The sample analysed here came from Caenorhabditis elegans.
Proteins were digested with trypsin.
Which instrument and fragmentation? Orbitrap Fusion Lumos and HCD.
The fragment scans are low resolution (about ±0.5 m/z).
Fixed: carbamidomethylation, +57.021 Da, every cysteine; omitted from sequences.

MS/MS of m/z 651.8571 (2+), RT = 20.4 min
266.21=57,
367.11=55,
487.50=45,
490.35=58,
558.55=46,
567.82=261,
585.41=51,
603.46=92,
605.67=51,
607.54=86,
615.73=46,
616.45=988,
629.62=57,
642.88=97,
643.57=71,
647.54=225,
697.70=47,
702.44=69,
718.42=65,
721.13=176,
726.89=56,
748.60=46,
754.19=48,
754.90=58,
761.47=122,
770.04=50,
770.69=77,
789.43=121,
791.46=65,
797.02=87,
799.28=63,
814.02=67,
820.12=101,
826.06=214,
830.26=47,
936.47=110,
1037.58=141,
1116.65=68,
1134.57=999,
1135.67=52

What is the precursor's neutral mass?
1301.700 Da, i.e. (m/z − 1.00728) × 2.

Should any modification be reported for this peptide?
No.

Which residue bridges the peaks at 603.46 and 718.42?
Gap: 114.96 | Match: aspartate (D) | Residue mass: 115.03

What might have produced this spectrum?
APPTFADLGKSAK, 99%

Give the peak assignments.
b3 (266.21), b4 (367.11), y5 (490.35), y11²⁺ (567.82), y6 (603.46), y12-H2O²⁺ (607.54), y12²⁺ (616.45), precursor-H2O²⁺ (642.88), y7 (718.42), y8 (789.43), y9 (936.47), y10 (1037.58), y11-H2O (1116.65), y11 (1134.57), y11 M+1 (1135.67)

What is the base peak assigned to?
The peak at m/z 1134.57 belongs to y11, i.e. the last 11 residues (PTFADLGKSAK), charge 1+.